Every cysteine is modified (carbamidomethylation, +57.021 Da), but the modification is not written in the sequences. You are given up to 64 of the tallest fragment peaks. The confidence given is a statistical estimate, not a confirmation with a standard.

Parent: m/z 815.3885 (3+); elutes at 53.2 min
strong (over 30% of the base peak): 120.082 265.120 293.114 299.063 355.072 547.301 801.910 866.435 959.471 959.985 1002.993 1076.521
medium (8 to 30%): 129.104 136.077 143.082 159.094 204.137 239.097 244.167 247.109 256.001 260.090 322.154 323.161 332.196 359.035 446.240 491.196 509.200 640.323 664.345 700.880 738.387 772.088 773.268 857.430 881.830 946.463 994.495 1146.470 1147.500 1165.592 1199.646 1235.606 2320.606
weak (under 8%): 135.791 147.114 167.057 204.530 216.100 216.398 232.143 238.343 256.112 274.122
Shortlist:
1. EYFSWEGAFQHVGKAFN(deam)QGKI [0.45]
2. EYFSWEGAFQHVGKAFNQ(deam)GKI [0.40]
3. something else [0.15]
Protein: Elongation factor 1-gamma (EEF1G, P26641)
Location: 415-435
Observed mass: 2443.144 Da
Peak identities (top candidate): 120.082 = imm F, 136.077 = imm Y, 159.094 = imm W, 265.120 = a(2), 293.114 = b(2), 509.200 = b(4)-H2O, 664.345 = y(12)(2+), 801.910 = y(15)(2+), 857.430 = y(16)-H2O(2+), 866.435 = y(16)(2+), 959.471 = y(17)(2+), 994.495 = y(18)-NH3(2+), 1002.993 = y(18)(2+), 1076.521 = y(19)(2+), 1199.646 = y(11)

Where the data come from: Source organism: Homo sapiens. Ion dissociation was performed by HCD.